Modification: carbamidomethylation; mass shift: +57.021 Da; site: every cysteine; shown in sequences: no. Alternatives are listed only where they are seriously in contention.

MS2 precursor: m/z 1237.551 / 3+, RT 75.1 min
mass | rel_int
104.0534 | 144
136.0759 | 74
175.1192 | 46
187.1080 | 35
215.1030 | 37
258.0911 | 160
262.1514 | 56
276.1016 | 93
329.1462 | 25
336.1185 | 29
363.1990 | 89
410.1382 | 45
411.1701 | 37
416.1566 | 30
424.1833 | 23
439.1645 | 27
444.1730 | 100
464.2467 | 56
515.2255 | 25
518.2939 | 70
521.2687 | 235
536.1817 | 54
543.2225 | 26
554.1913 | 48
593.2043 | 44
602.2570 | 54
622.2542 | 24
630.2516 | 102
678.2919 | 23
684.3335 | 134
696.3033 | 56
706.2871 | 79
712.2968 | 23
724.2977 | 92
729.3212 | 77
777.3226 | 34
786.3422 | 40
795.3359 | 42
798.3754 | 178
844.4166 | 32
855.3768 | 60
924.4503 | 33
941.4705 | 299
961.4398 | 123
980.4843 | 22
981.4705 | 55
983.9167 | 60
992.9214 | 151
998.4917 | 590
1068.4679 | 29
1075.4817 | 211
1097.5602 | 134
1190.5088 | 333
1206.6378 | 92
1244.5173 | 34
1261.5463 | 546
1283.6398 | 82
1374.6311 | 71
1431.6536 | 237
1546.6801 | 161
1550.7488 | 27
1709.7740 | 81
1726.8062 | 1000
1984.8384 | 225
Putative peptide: (-17.03)-QKSKSSQSSTLSHSNRGSMYDGLADNYNYGTTSR
Est. probability: 90%
Alternatives: none
Elemental formula: C152H236N48O59S
Calculated mass: 3709.6663 Da
Explained intensity: 50%
Cleavages seen: 17 of 33
Source protein: Plakophilin-1 (PKP1, Q13835)
Protein positions: 52-85
Organism: Homo sapiens
Measured neutral mass: 3709.631 Da
Order not shown by the fragments: Q1-S8, S9-R16, G17-M19
Ions assigned:
104.0534,imm M
136.0759,imm Y
175.1192,y1
258.0911,internal GSM-H2O
262.1514,y2
276.1016,internal GSM
336.1185,internal YDG
363.1990,y3
410.1382,internal MYD
439.1645,internal GSMY
464.2467,y4
521.2687,y5
684.3335,y6
798.3754,y7
844.4166,b8
855.3768,y15 2+
961.4398,y8
983.9167,y18-H2O 2+
992.9214,y18 2+
1075.4817,y9
1190.5088,y10
1244.5173,y11-NH3
1261.5463,y11
1374.6311,y12
1431.6536,y13
1546.6801,y14
1984.8384,y18

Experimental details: The sample originates from Homo sapiens. Sample details: material: saliva; clinical group: healthy; fraction: 3. Protease for the digest: trypsin. The experiment used HCD for fragmentation.